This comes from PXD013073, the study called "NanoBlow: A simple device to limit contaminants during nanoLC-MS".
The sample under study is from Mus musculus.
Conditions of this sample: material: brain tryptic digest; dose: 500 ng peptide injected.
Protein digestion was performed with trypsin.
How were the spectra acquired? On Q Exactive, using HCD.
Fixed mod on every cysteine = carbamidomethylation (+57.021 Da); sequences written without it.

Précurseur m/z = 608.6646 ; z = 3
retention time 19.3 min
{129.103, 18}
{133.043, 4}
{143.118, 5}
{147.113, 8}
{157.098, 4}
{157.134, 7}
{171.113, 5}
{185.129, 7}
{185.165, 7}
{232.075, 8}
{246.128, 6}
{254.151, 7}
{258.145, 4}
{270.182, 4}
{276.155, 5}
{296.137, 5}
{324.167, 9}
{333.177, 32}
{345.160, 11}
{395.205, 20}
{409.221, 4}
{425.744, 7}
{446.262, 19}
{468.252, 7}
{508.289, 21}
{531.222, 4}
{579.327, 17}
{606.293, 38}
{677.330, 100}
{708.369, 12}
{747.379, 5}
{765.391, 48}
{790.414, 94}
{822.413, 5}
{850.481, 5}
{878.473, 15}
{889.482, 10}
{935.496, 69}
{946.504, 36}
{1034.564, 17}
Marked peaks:
- 147.113: y1 +K
- 276.155: y2 +E
- 333.177: y3 +G
- 446.262: y4 +I
- 606.293: y5 +C
- 677.330: y6 +A
- 790.414: y7 +I
- 889.482: y8 +V
- 946.504: y9 +G
- 324.167: b3 +VSH
- 395.205: b4 +A
- 508.289: b5 +L
- 579.327: b6 +A
- 708.369: b7 +E
- 765.391: b8 +G
- 878.473: b9 +L
- 935.496: b10 +G
- 468.252: b10²⁺
- 1034.564: b11 +V
- 129.103: y1-H2O
- 258.145: y2-H2O
- 747.379: b8-H2O
- 850.481: a9
- 143.118: int. GL-CO
- 157.098: int. GV
- 157.134: int. AL-CO
- 171.113: int. GL
- 185.129: int. AL
- 232.075: int. AC
- 270.182: int. LGV
- 296.137: int. SHA
- 345.160: int. IAC
- 409.221: int. SHAL
- 133.043: C(cam) immonium
Putative IDs:
* VSHALAEGLGVIACIGEK: 99%
Chemical formula: C79H134N22O25S; Intensity explained: 95%; Bond coverage: 15 of 17; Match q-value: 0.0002; Source protein: Triosephosphate isomerase (Tpi1, P17751); Position in protein: 114-131; Protein's organism: Mus musculus; Precursor neutral mass: 1822.972 Da